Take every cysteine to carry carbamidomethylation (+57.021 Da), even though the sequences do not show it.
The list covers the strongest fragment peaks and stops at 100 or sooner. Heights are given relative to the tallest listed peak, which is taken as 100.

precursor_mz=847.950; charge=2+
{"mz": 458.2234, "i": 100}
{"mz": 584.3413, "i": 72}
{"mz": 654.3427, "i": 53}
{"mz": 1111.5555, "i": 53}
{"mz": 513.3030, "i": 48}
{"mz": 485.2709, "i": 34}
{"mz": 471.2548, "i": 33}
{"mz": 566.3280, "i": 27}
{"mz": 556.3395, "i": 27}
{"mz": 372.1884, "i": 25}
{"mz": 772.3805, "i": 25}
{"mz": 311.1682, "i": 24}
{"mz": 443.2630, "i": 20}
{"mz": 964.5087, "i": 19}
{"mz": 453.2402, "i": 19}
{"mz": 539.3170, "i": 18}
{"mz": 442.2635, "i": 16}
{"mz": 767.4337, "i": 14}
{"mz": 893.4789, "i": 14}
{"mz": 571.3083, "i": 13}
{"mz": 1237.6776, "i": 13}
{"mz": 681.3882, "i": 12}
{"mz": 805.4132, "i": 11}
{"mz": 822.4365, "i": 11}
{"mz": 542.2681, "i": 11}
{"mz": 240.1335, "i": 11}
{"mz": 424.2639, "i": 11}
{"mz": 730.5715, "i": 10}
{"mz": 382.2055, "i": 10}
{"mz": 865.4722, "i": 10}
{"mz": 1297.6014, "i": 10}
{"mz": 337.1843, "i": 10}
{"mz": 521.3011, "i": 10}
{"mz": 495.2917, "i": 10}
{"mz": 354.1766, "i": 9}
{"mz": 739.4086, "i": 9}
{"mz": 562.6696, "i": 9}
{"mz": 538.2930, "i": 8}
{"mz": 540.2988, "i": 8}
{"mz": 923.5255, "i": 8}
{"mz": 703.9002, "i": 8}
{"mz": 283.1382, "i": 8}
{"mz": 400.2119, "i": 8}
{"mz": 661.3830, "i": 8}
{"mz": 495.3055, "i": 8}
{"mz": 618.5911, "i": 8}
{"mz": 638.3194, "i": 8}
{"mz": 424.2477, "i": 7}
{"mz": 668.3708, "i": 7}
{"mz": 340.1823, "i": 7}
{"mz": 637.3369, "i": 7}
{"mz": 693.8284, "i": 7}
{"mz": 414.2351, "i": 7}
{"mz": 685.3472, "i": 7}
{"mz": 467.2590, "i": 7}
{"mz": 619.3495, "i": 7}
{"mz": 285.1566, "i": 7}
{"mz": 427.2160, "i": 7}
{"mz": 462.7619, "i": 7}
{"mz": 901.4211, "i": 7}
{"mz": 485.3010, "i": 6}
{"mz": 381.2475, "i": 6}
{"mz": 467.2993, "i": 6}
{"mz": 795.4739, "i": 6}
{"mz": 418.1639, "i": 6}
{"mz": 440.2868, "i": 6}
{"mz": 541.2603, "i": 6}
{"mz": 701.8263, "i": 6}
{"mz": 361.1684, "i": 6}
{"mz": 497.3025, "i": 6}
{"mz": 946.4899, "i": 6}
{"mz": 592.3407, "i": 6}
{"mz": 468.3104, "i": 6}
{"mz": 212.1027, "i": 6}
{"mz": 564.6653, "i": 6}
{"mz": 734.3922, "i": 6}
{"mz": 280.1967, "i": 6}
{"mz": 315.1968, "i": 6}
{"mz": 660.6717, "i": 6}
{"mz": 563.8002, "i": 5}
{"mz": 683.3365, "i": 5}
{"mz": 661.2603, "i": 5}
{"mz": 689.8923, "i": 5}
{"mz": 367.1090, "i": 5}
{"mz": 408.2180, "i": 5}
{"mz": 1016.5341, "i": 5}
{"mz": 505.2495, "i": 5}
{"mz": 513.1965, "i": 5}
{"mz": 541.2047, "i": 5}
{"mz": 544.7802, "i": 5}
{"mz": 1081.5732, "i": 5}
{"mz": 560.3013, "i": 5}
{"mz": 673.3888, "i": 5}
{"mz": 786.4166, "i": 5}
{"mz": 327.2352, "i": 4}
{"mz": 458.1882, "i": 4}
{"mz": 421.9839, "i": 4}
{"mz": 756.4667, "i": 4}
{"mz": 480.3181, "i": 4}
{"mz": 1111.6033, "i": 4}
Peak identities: y5 458.2234, b7 584.3413, int(PLESNL) 654.3427, y11 1111.5555, b6 471.2548, b7-H2O 566.3280, a7 556.3395, y8 772.3805, b4-H2O 311.1682, a6 443.2630, b6-H2O 453.2402, y6 571.3083, b13 1237.6776, b8 681.3882, int(PAA) 240.1335, b5-H2O 382.2055, b10 923.5255, b5 400.2119, y7 685.3472, int(PLES) 427.2160, y9 901.4211, int(PLESN) 541.2603, y4 361.1684
Leading candidate: VAASAALPLESNLPAAAE - 99%
Mods: none
Theoretical neutral mass: 1693.8887 Da
Explained intensity: 46%
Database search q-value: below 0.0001
From protein: Inner membrane protein (CCNA_00072, A0A0H3C2N3)
Species: Caulobacter vibrioides
Measured neutral mass: 1693.885 Da
Order not fixed by the main ion series: V1-A5, A15-E18

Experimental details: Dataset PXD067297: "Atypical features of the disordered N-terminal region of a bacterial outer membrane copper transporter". Source organism: Caulobacter vibrioides NA1000. Conditions of this sample: strain: NA1000; medium: PYE. Digested with trypsin. Instrument of acquisition: timsTOF Pro.